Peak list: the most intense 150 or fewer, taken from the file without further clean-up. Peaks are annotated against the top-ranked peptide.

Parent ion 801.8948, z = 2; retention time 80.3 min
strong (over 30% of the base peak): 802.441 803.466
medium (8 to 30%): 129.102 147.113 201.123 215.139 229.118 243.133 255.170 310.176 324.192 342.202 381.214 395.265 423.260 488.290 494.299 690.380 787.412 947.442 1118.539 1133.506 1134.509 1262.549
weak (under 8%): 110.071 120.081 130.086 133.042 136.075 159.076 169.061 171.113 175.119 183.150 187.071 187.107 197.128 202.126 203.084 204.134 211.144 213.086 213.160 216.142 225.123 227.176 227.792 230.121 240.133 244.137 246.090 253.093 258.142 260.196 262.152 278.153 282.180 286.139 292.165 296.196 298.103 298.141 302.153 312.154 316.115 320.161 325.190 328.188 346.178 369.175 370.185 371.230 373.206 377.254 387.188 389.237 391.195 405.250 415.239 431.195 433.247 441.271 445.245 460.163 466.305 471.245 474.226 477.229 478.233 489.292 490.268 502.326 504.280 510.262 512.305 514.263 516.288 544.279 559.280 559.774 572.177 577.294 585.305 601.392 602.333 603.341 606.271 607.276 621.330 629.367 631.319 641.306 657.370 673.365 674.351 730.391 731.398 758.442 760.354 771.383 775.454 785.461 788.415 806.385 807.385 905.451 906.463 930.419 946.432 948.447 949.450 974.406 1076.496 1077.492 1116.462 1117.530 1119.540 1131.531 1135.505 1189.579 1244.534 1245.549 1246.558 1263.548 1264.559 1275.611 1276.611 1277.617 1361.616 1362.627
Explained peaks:
ion	m/z
y1	147.113
y2	204.134
y5	477.229
y6	606.271
y8	806.385
y9	905.451
y11	1117.530
y13	1275.611
b2	229.118
b3	328.188
y1-18	129.102
y1-17	130.086
y2-17	187.107
b3-18	310.176
a2	201.123
a2 iso1	202.126
b2 iso1	230.121
y5 iso1	478.233
y6 iso1	607.276
y9 iso1	906.463
Best hit: VEVSAPDVSIEGSEGK [99%]
Molecular formula: C67H111N17O28; Theoretical neutral mass: 1601.7784 Da; Share of listed intensity explained: 14%; Measured neutral mass: 1601.775 Da

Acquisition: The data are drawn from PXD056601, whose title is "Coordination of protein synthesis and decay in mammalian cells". Sample species: Mus musculus. The peptides come from proteins digested with trypsin. Spectra were recorded on Orbitrap Exploris 480 using HCD fragmentation.